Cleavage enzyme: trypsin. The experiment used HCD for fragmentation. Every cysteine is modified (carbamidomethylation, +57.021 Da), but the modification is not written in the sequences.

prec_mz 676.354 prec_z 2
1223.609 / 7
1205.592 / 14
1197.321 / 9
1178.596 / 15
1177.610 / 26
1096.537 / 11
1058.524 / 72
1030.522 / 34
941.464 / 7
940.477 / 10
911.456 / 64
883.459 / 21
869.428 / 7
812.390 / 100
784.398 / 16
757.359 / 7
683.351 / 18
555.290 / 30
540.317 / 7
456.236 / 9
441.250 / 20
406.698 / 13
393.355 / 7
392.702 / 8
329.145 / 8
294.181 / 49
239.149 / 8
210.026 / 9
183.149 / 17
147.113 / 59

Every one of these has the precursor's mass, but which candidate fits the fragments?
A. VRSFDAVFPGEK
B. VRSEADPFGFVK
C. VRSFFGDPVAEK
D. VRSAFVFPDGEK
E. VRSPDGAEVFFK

Choice E (VRSPDGAEVFFK). The b and y ions that match come to 3 for A, 3 for B, 3 for C, 3 for D and 13 for E.

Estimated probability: 99%
Explained peaks:
y1+ 147.113
b2-NH3+ 239.149
y2+ 294.181
b8++ 406.698
y3+ 441.250
b9++ 456.236
y4+ 540.317
b5+ 555.290
b7+ 683.351
a8+ 784.398
b8+ 812.390
a9+ 883.459
b9+ 911.456
b10+ 1058.524
y10+ 1096.537
b11+ 1205.592